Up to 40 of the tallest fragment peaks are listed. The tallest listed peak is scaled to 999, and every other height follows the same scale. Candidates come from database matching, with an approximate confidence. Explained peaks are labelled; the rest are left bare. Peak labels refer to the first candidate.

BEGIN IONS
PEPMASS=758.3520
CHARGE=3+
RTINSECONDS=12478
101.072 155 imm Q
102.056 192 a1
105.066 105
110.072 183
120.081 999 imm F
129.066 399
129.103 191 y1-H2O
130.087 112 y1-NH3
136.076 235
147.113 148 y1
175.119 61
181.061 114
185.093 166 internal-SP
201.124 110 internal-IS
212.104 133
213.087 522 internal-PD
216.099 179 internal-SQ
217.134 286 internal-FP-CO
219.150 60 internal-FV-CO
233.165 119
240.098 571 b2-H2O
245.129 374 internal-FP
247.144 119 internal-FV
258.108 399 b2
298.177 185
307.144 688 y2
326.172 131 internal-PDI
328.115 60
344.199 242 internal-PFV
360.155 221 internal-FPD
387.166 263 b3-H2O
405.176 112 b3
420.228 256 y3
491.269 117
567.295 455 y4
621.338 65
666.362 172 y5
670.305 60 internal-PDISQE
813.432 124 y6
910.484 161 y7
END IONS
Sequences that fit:
- EQFPDISQESDSPFVFIC[Carbamidomethyl]K: 99%
Modified residues: carbamidomethylation on C18
Chemical formula: C102H149N23O34S
Calculated monoisotopic mass: 2272.0358 Da
Mass error: -0.7 ppm
Matched intensity: 81%
Backbone bonds with an ion: 9 of 18
Observed mass: 2272.034 Da

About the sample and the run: This one is from Homo sapiens. Protease for the digest: trypsin. Fragmentation type: HCD.